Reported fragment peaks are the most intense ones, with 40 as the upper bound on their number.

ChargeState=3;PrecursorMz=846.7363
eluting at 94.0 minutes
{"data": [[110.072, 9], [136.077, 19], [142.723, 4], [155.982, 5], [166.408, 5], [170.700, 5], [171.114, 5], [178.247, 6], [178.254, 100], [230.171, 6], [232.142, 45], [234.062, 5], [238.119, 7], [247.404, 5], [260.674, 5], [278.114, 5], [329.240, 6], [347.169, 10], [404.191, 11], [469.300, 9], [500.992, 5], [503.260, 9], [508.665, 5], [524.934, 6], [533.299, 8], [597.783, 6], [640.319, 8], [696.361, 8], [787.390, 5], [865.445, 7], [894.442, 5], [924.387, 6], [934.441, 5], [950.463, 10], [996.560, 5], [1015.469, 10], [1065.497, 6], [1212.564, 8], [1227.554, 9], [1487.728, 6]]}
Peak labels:
y_2: 232.142
y_3: 347.169
y_4: 404.191
y_5: 503.260
y_6: 640.319
y_7: 787.390
y_10: 1227.554
b_1: 329.240
b_3: 533.299
b_4: 696.361
b_9: 1212.564
b_3-CH4SO: 469.300
b_7-CH4SO: 950.463
int. YN: 278.114
immonium H: 110.072
immonium Y: 136.077
cleaved tag: 230.171
Likeliest peptide: (tmt)-VGM(ox)YTC(cam)GPTVYNYFHVGN(deam)GR, confident, 99%
Modifications: a TMT 6/10/11-plex tag on the N-terminus, oxidation on M3, carbamidomethylation on C6 and deamidation on N18; Chemical formula: C110[13C]4H165N28[15N]O33S2; Theoretical neutral mass: 2537.1671 Da; Error: +7.9 ppm; Cleavages seen: 11 of 19; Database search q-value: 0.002; Protein: Cysteine--tRNA ligase (cysS, B8G1U2); Location: 24-43; Taxon: Desulfitobacterium hafniense; Observed mass: 2537.187 Da; Order not fixed by the main ion series: G2-M3, T5-T9, Y11-Y13, G19-R20

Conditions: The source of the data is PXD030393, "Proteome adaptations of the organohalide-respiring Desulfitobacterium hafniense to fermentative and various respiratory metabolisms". Organism(s): Desulfitobacterium hafniense DCB-2. The sample: strain: DCB-2; material: cells; extract: OFF-Gel peptide fraction; fraction: 09. Protease for the digest: trypsin. Fragmentation by HCD; spectra measured on Orbitrap Fusion Lumos.